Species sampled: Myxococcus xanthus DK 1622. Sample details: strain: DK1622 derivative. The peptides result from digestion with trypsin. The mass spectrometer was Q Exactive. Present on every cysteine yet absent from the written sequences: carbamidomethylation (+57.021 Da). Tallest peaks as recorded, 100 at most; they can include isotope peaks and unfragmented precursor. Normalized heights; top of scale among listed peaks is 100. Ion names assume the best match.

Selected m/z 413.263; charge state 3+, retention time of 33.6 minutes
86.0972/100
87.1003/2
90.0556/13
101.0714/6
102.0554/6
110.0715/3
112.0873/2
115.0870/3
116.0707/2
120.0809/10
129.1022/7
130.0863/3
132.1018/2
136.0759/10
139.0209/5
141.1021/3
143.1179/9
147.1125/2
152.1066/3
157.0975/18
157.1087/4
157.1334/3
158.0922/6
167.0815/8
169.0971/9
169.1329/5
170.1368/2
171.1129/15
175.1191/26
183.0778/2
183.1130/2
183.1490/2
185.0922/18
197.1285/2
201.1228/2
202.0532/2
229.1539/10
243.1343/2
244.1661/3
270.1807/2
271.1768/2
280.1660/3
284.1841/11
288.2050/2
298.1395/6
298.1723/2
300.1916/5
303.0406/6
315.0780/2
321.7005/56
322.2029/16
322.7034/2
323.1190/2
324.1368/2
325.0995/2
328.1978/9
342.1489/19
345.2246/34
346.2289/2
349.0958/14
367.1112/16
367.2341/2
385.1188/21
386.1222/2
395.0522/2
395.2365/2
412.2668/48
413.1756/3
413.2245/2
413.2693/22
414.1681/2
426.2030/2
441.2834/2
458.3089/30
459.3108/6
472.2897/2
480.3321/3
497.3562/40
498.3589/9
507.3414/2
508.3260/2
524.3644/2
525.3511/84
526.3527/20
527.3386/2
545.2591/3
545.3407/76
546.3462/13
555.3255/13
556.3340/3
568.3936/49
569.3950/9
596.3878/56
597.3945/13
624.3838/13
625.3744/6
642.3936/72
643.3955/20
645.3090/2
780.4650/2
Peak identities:
| m/z | ion |
|---|---|
| 175.1191 | y1 +R |
| 288.2050 | y2 +I |
| 345.2246 | y3 +G |
| 458.3089 | y4 +I |
| 545.3407 | y5 +S |
| 642.3936 | y6 +P |
| 321.7005 | y6²⁺ |
| 525.3511 | b5 |
| 596.3878 | b6 +A |
| 157.1087 | y1-H2O |
| 158.0922 | y1-NH3 |
| 271.1768 | y2-NH3 |
| 328.1978 | y3-NH3 |
| 441.2834 | y4-NH3 |
| 624.3838 | y6-H2O |
| 120.0809 | b2-NH3²⁺ |
| 395.2365 | b4-NH3 |
| 507.3414 | b5-H2O |
| 508.3260 | b5-NH3 |
| 497.3562 | a5 |
| 568.3936 | a6 |
| 129.1022 | internal VG-CO |
| 141.1021 | internal AP-CO |
| 143.1179 | internal GL-CO |
| 157.0975 | internal VG |
| 167.0815 | internal PS-H2O |
| 169.0971 | internal AP |
| 171.1129 | internal GL |
| 183.1130 | internal SI-H2O |
| 185.0922 | internal PS |
| 201.1228 | internal SI |
| 270.1807 | internal VGL |
| 86.0972 | Imm-L/I |
| 112.0873 | Imm-R-NH3 |
| 87.1003 | Imm-L/I 13C |
| 322.2029 | y6²⁺ 13C |
| 322.7034 | y6²⁺ 13C2 |
| 346.2289 | y3 13C |
| 459.3108 | y4 13C |
| 498.3589 | a5 13C |
| 526.3527 | b5 13C |
| 546.3462 | y5 13C |
| 569.3950 | a6 13C |
| 597.3945 | b6 13C |
| 643.3955 | y6 13C |
Match: RVVGLAPSIGIR
Estimated probability: 99%
Modified residues: none; Elemental formula: C55H100N18O14; Explained intensity: 73%; Species: Myxococcus xanthus; Observed mass: 1236.767 Da; Order taken from the database: R1-L5